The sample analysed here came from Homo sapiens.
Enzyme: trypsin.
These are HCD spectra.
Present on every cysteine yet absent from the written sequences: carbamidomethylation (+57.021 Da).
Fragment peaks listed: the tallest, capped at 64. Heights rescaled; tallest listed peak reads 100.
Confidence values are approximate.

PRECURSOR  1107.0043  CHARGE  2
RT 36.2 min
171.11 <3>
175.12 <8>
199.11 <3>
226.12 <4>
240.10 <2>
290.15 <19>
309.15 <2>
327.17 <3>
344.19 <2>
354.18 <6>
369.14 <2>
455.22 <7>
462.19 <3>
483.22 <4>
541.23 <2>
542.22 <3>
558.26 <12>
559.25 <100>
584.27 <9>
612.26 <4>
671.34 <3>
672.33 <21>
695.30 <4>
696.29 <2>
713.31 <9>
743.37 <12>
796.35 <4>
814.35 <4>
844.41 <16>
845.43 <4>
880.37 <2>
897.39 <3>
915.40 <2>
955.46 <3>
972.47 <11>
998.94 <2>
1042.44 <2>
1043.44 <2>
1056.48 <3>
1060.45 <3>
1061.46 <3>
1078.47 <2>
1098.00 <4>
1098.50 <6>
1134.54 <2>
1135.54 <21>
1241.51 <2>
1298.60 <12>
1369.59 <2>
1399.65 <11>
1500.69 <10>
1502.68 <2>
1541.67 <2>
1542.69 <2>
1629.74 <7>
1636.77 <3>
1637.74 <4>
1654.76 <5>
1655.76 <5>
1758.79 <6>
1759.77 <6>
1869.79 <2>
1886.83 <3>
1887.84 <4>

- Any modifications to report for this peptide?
  Yes, deamidation on N17.

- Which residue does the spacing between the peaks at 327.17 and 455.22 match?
  The observed gap, 128.05, agrees with the residue mass of glutamine (Q), 128.06.

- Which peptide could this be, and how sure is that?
  TPQQEETTYYQTALPGN[Deamidated]DR (prob. 99%)

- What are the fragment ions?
  m/z 175.12: y1
m/z 290.15: y2
m/z 462.19: y4
m/z 559.25: y5
m/z 672.33: y6
m/z 743.37: y7
m/z 844.41: y8
m/z 972.47: y9
m/z 1135.54: y10
m/z 1298.60: y11
m/z 1399.65: y12
m/z 1500.69: y13
m/z 1629.74: y14
m/z 1758.79: y15
m/z 1886.83: y16
m/z 1056.48: y18²⁺
m/z 199.11: b2
m/z 327.17: b3
m/z 455.22: b4
m/z 584.27: b5
m/z 713.31: b6
m/z 814.35: b7
m/z 915.40: b8
m/z 1078.47: b9
m/z 1369.59: b11
m/z 1541.67: b13
m/z 1654.76: b14
m/z 541.23: y5-H2O
m/z 542.22: y5-NH3
m/z 955.46: y9-NH3
m/z 998.94: y17-H2O²⁺
m/z 309.15: b3-H2O
m/z 695.30: b6-H2O
m/z 696.29: b6-NH3
m/z 796.35: b7-H2O
m/z 897.39: b8-H2O
m/z 1060.45: b9-H2O
m/z 1637.74: b14-NH3
m/z 171.11: a2
m/z 1098.00: precursor-H2O²⁺
m/z 1098.50: precursor-NH3²⁺
m/z 226.12: internal-PQ
m/z 354.18: internal-PQQ
m/z 483.22: internal-PQQE
m/z 612.26: internal-PQQEE
m/z 1061.46: b9-H2O+i
m/z 1655.76: b14+i
m/z 1887.84: y16+i

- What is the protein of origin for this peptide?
  Ubiquitin carboxyl-terminal hydrolase 25 (USP25, Q9UHP3), residues 61 to 79.

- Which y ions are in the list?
  y1, y2, y4, y5, y6, y7, y8, y9, y10, y11, y12, y13, y14, y15, y16 and y18.